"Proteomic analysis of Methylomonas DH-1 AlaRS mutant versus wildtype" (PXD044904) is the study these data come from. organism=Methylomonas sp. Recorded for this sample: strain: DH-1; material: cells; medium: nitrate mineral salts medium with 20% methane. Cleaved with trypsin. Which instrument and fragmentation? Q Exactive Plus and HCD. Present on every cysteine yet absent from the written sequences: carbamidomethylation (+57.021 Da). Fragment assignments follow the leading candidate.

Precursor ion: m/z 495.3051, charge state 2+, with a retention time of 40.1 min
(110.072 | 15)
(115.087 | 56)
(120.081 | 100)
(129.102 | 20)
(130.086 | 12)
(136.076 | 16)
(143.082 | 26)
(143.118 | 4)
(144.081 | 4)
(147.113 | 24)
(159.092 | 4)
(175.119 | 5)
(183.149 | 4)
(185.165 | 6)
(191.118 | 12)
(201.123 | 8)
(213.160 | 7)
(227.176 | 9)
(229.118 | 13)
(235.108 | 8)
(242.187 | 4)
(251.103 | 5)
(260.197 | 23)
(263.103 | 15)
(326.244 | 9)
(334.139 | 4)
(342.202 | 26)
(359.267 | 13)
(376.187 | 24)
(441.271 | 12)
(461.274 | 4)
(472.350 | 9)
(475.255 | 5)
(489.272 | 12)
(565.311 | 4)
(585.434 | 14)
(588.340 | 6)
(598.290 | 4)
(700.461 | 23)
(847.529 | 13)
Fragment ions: 147.11 (y1+), 260.20 (y2+), 359.27 (y3+), 472.35 (y4+), 585.43 (y5+), 700.46 (y6+), 847.53 (y7+), 143.08 (b2+), 129.10 (y1-H2O+), 130.09 (y1-NH3+), 242.19 (y2-H2O+), 115.09 (a2+), 185.17 (int(LV-CO)), 201.12 (int(DL-CO)), 213.16 (int(LV)), 227.18 (int(LL)), 229.12 (int(DL)), 235.11 (int(FD-CO)), 263.10 (int(FD)), 326.24 (int(LLV)), 334.14 (int(AFD)), 342.20 (int(DLL)), 376.19 (int(FDL)), 441.27 (int(DLLV)), 489.27 (int(FDLL)), 120.08 (immonium F)
Candidate: AAFDLLVLK 99%
Modifications: none | Matched intensity: 84% | Measured neutral mass: 988.596 Da